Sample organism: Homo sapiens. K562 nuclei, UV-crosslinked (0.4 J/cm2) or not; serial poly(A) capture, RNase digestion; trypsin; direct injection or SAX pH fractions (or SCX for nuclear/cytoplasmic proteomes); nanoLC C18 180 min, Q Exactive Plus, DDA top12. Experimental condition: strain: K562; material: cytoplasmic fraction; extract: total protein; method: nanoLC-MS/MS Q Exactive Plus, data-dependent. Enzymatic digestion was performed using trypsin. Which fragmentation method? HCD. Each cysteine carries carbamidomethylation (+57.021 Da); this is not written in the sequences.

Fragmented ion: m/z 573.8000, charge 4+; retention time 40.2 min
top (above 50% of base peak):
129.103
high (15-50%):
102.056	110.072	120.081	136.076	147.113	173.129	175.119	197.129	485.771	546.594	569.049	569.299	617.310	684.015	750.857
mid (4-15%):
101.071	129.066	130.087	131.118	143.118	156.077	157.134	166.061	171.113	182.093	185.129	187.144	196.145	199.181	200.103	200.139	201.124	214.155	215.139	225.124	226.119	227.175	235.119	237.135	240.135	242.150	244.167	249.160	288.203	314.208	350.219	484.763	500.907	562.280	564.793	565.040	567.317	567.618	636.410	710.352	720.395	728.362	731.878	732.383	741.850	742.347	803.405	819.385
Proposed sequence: QLSILVHPDKNQDDADRAQK as its M+1 isotope
Certainty: very likely
Not ruled out: none close
Elemental formula: C96H159N31O34 | Bond coverage: 6 of 19 | Order taken from the database: Q1-L2, S3-I4, L5-V6, P8-D13, D14-Q19
Peaks accounted for:
  147.113 y1
  803.405 y7
  750.857 y13^2
  500.907 y13^3
  819.385 y14^2
  546.594 y14^3
  617.310 y16^3
  684.015 y18^3
  242.150 b2
  129.103 y1-18
  130.087 y1-17
  741.850 y13-18^2
  742.347 y13-17^2
  225.124 b2-17
  636.410 b6-18
  101.071 a1
  214.155 a2
  569.049 precursor-18^4
  569.299 precursor-17^4
  314.208 internal-LSI
  350.219 internal-LVH
  110.072 imm. H